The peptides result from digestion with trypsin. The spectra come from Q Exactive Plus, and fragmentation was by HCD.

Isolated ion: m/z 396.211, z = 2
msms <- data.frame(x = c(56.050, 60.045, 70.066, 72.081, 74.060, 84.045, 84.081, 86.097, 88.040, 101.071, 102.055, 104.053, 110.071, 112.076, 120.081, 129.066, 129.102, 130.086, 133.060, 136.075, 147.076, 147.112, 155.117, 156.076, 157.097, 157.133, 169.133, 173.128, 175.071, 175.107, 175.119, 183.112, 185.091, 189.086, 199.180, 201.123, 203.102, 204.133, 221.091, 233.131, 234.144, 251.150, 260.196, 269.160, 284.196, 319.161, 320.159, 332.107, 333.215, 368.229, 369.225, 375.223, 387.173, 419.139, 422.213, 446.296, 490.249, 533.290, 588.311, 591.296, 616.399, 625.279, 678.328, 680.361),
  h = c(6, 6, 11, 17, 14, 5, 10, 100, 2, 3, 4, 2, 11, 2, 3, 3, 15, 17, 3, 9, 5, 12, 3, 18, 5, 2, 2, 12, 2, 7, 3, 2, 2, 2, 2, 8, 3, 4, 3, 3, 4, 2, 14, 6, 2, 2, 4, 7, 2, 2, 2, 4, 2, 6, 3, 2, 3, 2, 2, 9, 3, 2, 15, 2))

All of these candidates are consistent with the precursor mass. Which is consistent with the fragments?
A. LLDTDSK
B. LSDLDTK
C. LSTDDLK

(C)

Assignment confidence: 99%
Peaks accounted for:
86.097: L/I immonium
130.086: y1-NH3
129.102: y1-H2O
678.328: y6
74.060: T immonium
260.196: y2
147.112: y1
173.128: a2
84.081: K-NH3 immonium
591.296: y5
201.123: b2
332.107: internal-TDD
419.139: internal-STDD
60.045: S immonium
375.223: y3
490.249: y4
183.112: b2-H2O
189.086: internal-ST
88.040: D immonium